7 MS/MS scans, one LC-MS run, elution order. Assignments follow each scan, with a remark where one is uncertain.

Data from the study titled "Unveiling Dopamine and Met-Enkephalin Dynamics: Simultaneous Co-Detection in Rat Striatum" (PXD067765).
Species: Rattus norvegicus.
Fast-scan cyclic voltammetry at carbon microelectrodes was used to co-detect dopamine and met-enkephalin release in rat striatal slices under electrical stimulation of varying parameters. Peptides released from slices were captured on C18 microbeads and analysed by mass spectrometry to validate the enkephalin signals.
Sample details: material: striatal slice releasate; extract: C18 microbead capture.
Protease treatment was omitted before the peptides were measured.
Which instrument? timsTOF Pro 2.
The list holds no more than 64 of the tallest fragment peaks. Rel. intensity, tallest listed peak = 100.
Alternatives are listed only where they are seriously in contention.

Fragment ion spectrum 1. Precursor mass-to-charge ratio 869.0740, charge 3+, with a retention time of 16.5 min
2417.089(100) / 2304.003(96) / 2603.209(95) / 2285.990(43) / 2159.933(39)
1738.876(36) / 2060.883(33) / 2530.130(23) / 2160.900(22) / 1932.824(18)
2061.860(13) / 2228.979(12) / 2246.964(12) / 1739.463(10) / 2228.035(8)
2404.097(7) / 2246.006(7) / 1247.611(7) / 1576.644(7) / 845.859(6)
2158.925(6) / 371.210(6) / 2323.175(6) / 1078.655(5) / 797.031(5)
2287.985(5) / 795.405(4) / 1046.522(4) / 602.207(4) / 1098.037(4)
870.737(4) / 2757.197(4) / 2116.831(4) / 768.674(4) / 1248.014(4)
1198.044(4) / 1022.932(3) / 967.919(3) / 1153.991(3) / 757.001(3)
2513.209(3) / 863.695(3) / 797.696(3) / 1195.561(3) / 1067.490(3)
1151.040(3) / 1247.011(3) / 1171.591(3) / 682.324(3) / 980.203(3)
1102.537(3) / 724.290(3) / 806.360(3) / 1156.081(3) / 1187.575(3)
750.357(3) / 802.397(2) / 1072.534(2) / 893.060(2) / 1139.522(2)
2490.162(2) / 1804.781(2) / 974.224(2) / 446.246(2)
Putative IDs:
1. RVTNDARENEM(ox)DENLEQVSGIIG (30%)
2. something else (70%)
Interpreted peaks:
2417.089(100) <b21> / 2304.003(96) <b20> / 2603.209(95) <?> / 2285.990(43) <b20-H2O> / 2159.933(39) <b18>
1738.876(36) <?> / 2060.883(33) <b17> / 2530.130(23) <b22> / 2160.900(22) <?> / 1932.824(18) <b16>
2061.860(13) <b17 13C> / 2228.979(12) <b19-H2O> / 2246.964(12) <b19> / 1739.463(10) <?> / 2228.035(8) <?>
2404.097(7) <?> / 2246.006(7) <?> / 1247.611(7) <?> / 1576.644(7) <b13> / 845.859(6) <b14^2>
2158.925(6) <?> / 371.210(6) <?> / 2323.175(6) <?> / 1078.655(5) <?> / 797.031(5) <?>
2287.985(5) <?> / 795.405(4) <b7-H2O> / 1046.522(4) <?> / 602.207(4) <?> / 1098.037(4) <?>
870.737(4) <?> / 2757.197(4) <?> / 2116.831(4) <?> / 768.674(4) <?> / 1248.014(4) <?>
1198.044(4) <?> / 1022.932(3) <?> / 967.919(3) <?> / 1153.991(3) <?> / 757.001(3) <?>
2513.209(3) <b22-NH3> / 863.695(3) <?> / 797.696(3) <?> / 1195.561(3) <?> / 1067.490(3) <?>
1151.040(3) <?> / 1247.011(3) <?> / 1171.591(3) <?> / 682.324(3) <?> / 980.203(3) <?>
1102.537(3) <?> / 724.290(3) <b12^2> / 806.360(3) <?> / 1156.081(3) <?> / 1187.575(3) <?>
750.357(3) <?> / 802.397(2) <y8> / 1072.534(2) <?> / 893.060(2) <?> / 1139.522(2) <?>
2490.162(2) <?> / 1804.781(2) <?> / 974.224(2) <?> / 446.246(2) <y5>

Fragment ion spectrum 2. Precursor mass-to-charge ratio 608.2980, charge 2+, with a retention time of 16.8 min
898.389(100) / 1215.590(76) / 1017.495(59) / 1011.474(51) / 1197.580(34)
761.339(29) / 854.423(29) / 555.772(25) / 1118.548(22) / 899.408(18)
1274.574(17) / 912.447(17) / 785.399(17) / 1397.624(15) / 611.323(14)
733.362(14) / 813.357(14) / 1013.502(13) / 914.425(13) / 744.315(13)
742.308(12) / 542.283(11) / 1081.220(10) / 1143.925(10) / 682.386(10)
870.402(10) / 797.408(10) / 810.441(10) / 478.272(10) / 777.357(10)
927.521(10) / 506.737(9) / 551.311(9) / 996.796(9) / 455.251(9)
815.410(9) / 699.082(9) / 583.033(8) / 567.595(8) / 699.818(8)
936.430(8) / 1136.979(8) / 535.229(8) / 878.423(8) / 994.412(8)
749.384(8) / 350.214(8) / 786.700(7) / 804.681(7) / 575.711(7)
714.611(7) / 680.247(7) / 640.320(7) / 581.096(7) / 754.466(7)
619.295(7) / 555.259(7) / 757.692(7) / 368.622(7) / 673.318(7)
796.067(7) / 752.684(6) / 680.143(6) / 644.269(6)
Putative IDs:
1. PTYGDLNHLVS (99%)
Interpreted peaks:
898.389(100) <b8> / 1215.590(76) <prec> / 1017.495(59) <y9> / 1011.474(51) <b9> / 1197.580(34) <?>
761.339(29) <b7> / 854.423(29) <y8> / 555.772(25) <b10^2> / 1118.548(22) <y10> / 899.408(18) <?>
1274.574(17) <?> / 912.447(17) <?> / 785.399(17) <?> / 1397.624(15) <?> / 611.323(14) <?>
733.362(14) <?> / 813.357(14) <?> / 1013.502(13) <?> / 914.425(13) <?> / 744.315(13) <b7-NH3>
742.308(12) <?> / 542.283(11) <?> / 1081.220(10) <?> / 1143.925(10) <?> / 682.386(10) <y6>
870.402(10) <a8> / 797.408(10) <y7> / 810.441(10) <?> / 478.272(10) <int LNHL> / 777.357(10) <?>
927.521(10) <?> / 506.737(9) <?> / 551.311(9) <?> / 996.796(9) <?> / 455.251(9) <y4>
815.410(9) <?> / 699.082(9) <?> / 583.033(8) <?> / 567.595(8) <?> / 699.818(8) <?>
936.430(8) <?> / 1136.979(8) <?> / 535.229(8) <?> / 878.423(8) <?> / 994.412(8) <?>
749.384(8) <?> / 350.214(8) <int HLV> / 786.700(7) <?> / 804.681(7) <?> / 575.711(7) <?>
714.611(7) <?> / 680.247(7) <?> / 640.320(7) <?> / 581.096(7) <?> / 754.466(7) <?>
619.295(7) <?> / 555.259(7) <?> / 757.692(7) <?> / 368.622(7) <?> / 673.318(7) <?>
796.067(7) <?> / 752.684(6) <?> / 680.143(6) <?> / 644.269(6) <?>

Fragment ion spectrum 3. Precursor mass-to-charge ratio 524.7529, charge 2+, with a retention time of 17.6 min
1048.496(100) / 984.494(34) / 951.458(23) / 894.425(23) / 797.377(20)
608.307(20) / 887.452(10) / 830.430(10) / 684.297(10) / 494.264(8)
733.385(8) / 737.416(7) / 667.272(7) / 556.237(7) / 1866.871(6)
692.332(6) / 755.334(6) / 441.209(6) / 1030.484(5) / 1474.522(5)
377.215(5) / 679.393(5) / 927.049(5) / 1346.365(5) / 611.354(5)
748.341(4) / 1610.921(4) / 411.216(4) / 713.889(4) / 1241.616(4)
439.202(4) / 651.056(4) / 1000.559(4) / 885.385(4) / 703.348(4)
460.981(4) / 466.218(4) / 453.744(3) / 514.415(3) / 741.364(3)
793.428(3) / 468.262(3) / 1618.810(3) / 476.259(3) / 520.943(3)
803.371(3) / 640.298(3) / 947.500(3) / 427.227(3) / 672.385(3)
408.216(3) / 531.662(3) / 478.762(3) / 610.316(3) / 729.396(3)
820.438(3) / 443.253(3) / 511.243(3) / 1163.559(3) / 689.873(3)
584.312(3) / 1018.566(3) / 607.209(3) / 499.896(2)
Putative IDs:
1. PGPLQDM(ox)FK (99%)
Interpreted peaks:
1048.496(100) <prec> / 984.494(34) <?> / 951.458(23) <y8> / 894.425(23) <y7> / 797.377(20) <y6>
608.307(20) <b6> / 887.452(10) <y8-CH4SO> / 830.430(10) <y7-CH4SO> / 684.297(10) <y5> / 494.264(8) <?>
733.385(8) <y6-CH4SO> / 737.416(7) <?> / 667.272(7) <y5-NH3> / 556.237(7) <y4> / 1866.871(6) <?>
692.332(6) <?> / 755.334(6) <b7> / 441.209(6) <y3> / 1030.484(5) <?> / 1474.522(5) <?>
377.215(5) <y3-CH4SO> / 679.393(5) <?> / 927.049(5) <?> / 1346.365(5) <?> / 611.354(5) <?>
748.341(4) <?> / 1610.921(4) <?> / 411.216(4) <?> / 713.889(4) <?> / 1241.616(4) <?>
439.202(4) <y7-NH3^2> / 651.056(4) <?> / 1000.559(4) <?> / 885.385(4) <b8-NH3> / 703.348(4) <?>
460.981(4) <?> / 466.218(4) <?> / 453.744(3) <?> / 514.415(3) <?> / 741.364(3) <?>
793.428(3) <?> / 468.262(3) <?> / 1618.810(3) <?> / 476.259(3) <b5-NH3> / 520.943(3) <?>
803.371(3) <?> / 640.298(3) <?> / 947.500(3) <?> / 427.227(3) <?> / 672.385(3) <?>
408.216(3) <?> / 531.662(3) <?> / 478.762(3) <?> / 610.316(3) <?> / 729.396(3) <?>
820.438(3) <?> / 443.253(3) <?> / 511.243(3) <?> / 1163.559(3) <?> / 689.873(3) <?>
584.312(3) <?> / 1018.566(3) <?> / 607.209(3) <?> / 499.896(2) <?>

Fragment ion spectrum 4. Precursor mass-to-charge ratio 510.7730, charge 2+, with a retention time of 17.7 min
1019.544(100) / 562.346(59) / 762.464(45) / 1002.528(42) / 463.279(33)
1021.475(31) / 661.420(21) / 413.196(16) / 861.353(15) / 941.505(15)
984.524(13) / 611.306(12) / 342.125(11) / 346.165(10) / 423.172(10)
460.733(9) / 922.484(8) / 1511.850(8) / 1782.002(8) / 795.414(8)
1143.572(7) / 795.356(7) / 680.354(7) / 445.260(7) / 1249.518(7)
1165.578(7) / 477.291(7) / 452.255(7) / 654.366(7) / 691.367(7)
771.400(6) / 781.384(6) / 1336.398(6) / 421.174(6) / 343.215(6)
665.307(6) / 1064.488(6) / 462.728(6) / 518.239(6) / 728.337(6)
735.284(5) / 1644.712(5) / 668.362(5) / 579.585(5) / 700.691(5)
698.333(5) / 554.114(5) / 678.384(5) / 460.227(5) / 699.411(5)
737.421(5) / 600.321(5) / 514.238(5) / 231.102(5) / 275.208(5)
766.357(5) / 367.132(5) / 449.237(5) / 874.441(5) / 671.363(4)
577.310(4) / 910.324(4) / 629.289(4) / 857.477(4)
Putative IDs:
1. EETVVSTKK (98%)
Interpreted peaks:
1019.544(100) <?> / 562.346(59) <y5> / 762.464(45) <y7> / 1002.528(42) <?> / 463.279(33) <y4>
1021.475(31) <?> / 661.420(21) <y6> / 413.196(16) <?> / 861.353(15) <?> / 941.505(15) <?>
984.524(13) <?> / 611.306(12) <?> / 342.125(11) <b3-H2O> / 346.165(10) <?> / 423.172(10) <?>
460.733(9) <?> / 922.484(8) <?> / 1511.850(8) <?> / 1782.002(8) <?> / 795.414(8) <?>
1143.572(7) <?> / 795.356(7) <?> / 680.354(7) <?> / 445.260(7) <y4-H2O> / 1249.518(7) <?>
1165.578(7) <?> / 477.291(7) <?> / 452.255(7) <?> / 654.366(7) <?> / 691.367(7) <?>
771.400(6) <?> / 781.384(6) <?> / 1336.398(6) <?> / 421.174(6) <?> / 343.215(6) <?>
665.307(6) <?> / 1064.488(6) <?> / 462.728(6) <?> / 518.239(6) <?> / 728.337(6) <b7-H2O>
735.284(5) <?> / 1644.712(5) <?> / 668.362(5) <?> / 579.585(5) <?> / 700.691(5) <?>
698.333(5) <?> / 554.114(5) <?> / 678.384(5) <?> / 460.227(5) <?> / 699.411(5) <?>
737.421(5) <?> / 600.321(5) <?> / 514.238(5) <?> / 231.102(5) <a2> / 275.208(5) <y2>
766.357(5) <?> / 367.132(5) <?> / 449.237(5) <?> / 874.441(5) <b8> / 671.363(4) <?>
577.310(4) <?> / 910.324(4) <?> / 629.289(4) <?> / 857.477(4) <?>

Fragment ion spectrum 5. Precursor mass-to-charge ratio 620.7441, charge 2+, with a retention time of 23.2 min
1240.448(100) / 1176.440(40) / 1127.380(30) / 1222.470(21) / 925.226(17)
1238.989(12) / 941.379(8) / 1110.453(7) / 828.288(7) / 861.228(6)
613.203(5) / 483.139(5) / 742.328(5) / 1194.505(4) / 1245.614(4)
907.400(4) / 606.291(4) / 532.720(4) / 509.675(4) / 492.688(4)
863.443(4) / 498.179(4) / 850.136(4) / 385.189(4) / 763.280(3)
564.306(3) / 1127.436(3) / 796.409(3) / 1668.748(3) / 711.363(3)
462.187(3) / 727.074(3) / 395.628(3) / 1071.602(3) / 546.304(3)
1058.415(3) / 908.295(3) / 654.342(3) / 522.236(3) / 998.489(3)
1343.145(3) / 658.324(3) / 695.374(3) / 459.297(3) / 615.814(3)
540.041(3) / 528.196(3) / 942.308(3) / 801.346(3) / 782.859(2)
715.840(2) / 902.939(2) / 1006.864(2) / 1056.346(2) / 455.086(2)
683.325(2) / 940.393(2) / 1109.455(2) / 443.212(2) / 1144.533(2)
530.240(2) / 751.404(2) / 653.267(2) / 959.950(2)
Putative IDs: unidentified

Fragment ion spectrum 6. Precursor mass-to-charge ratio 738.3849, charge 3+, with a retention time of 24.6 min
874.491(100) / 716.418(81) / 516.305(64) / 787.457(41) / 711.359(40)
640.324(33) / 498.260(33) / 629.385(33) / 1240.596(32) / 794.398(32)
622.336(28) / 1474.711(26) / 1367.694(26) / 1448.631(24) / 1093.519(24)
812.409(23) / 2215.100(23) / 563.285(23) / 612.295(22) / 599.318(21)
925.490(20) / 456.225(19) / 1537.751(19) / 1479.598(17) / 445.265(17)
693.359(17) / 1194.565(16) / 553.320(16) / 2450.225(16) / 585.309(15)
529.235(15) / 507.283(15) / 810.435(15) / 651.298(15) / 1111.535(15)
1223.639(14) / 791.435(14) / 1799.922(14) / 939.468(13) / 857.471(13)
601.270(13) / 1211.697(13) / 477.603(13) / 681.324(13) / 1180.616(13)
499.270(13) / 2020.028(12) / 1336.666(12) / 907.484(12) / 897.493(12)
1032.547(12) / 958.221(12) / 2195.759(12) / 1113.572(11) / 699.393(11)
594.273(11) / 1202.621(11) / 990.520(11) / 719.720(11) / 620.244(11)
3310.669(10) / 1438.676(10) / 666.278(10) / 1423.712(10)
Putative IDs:
1. VDSPQLATLADEVSASLAKQGL (99%)
Interpreted peaks:
874.491(100) <y9> / 716.418(81) <y7> / 516.305(64) <y5> / 787.457(41) <y8> / 711.359(40) <b7>
640.324(33) <b6> / 498.260(33) <?> / 629.385(33) <y6> / 1240.596(32) <b12> / 794.398(32) <b8-H2O>
622.336(28) <?> / 1474.711(26) <?> / 1367.694(26) <?> / 1448.631(24) <?> / 1093.519(24) <b11-H2O>
812.409(23) <b8> / 2215.100(23) <?> / 563.285(23) <?> / 612.295(22) <?> / 599.318(21) <?>
925.490(20) <b9> / 456.225(19) <?> / 1537.751(19) <?> / 1479.598(17) <?> / 445.265(17) <y4>
693.359(17) <b7-H2O> / 1194.565(16) <?> / 553.320(16) <?> / 2450.225(16) <?> / 585.309(15) <?>
529.235(15) <?> / 507.283(15) <?> / 810.435(15) <?> / 651.298(15) <?> / 1111.535(15) <b11>
1223.639(14) <?> / 791.435(14) <?> / 1799.922(14) <?> / 939.468(13) <?> / 857.471(13) <y9-NH3>
601.270(13) <?> / 1211.697(13) <?> / 477.603(13) <?> / 681.324(13) <?> / 1180.616(13) <?>
499.270(13) <y5-NH3> / 2020.028(12) <?> / 1336.666(12) <?> / 907.484(12) <b9-H2O> / 897.493(12) <a9>
1032.547(12) <b21-H2O^2> / 958.221(12) <?> / 2195.759(12) <?> / 1113.572(11) <?> / 699.393(11) <y7-NH3>
594.273(11) <?> / 1202.621(11) <?> / 990.520(11) <?> / 719.720(11) <?> / 620.244(11) <?>
3310.669(10) <?> / 1438.676(10) <?> / 666.278(10) <?> / 1423.712(10) <?>

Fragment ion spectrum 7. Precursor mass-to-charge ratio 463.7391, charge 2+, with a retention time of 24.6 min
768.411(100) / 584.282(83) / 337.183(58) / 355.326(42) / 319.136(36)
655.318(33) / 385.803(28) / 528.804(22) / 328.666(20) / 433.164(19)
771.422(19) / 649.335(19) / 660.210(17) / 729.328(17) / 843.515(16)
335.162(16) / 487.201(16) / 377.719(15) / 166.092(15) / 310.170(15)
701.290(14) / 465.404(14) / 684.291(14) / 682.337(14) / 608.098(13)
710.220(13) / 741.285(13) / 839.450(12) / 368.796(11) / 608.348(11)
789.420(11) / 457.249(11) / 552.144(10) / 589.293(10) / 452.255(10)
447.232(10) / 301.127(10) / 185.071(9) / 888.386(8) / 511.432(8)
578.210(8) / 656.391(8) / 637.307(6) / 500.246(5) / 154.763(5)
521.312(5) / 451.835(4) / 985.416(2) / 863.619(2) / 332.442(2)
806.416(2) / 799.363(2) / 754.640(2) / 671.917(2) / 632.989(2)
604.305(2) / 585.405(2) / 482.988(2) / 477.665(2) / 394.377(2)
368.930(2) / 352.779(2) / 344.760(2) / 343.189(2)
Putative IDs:
1. SALAHKYH (98%)
Interpreted peaks:
768.411(100) <y6> / 584.282(83) <y4> / 337.183(58) <?> / 355.326(42) <?> / 319.136(36) <y2>
655.318(33) <y5> / 385.803(28) <?> / 528.804(22) <?> / 328.666(20) <?> / 433.164(19) <?>
771.422(19) <b7> / 649.335(19) <?> / 660.210(17) <?> / 729.328(17) <?> / 843.515(16) <?>
335.162(16) <?> / 487.201(16) <?> / 377.719(15) <?> / 166.092(15) <?> / 310.170(15) <?>
701.290(14) <?> / 465.404(14) <?> / 684.291(14) <?> / 682.337(14) <?> / 608.098(13) <?>
710.220(13) <?> / 741.285(13) <?> / 839.450(12) <y7> / 368.796(11) <?> / 608.348(11) <b6>
789.420(11) <?> / 457.249(11) <?> / 552.144(10) <?> / 589.293(10) <?> / 452.255(10) <?>
447.232(10) <y3> / 301.127(10) <y2-H2O> / 185.071(9) <?> / 888.386(8) <?> / 511.432(8) <?>
578.210(8) <?> / 656.391(8) <?> / 637.307(6) <?> / 500.246(5) <?> / 154.763(5) <?>
521.312(5) <?> / 451.835(4) <?> / 985.416(2) <?> / 863.619(2) <?> / 332.442(2) <?>
806.416(2) <?> / 799.363(2) <?> / 754.640(2) <?> / 671.917(2) <?> / 632.989(2) <?>
604.305(2) <?> / 585.405(2) <?> / 482.988(2) <?> / 477.665(2) <?> / 394.377(2) <?>
368.930(2) <?> / 352.779(2) <?> / 344.760(2) <?> / 343.189(2) <b4>